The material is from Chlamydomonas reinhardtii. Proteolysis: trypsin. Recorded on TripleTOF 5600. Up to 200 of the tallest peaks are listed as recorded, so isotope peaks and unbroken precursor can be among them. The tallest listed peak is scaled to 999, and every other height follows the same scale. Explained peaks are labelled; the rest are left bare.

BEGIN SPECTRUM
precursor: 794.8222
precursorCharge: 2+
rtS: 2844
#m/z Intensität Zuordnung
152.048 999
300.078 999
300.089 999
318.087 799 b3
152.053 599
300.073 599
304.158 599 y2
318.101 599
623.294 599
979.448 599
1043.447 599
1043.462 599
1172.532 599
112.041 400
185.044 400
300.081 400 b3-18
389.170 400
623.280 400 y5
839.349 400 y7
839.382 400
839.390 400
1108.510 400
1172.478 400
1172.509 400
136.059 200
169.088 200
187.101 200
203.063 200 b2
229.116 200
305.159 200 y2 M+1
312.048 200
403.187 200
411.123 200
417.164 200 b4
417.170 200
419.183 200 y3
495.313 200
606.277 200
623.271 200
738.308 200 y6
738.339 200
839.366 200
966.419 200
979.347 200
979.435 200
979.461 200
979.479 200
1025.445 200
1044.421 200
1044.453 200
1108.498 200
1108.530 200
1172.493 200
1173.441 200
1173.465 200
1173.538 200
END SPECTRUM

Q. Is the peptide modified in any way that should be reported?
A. Yes. Modification entry: oxidation on M7.

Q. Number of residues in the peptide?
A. 14 residues.

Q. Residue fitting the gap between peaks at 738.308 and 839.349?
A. With a residue mass of 101.048, threonine (T) matches the gap of 101.041.

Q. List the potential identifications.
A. DSDVEGM(ox)TDGFDER
Confidence: 99%

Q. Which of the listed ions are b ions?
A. b2, b3 and b4.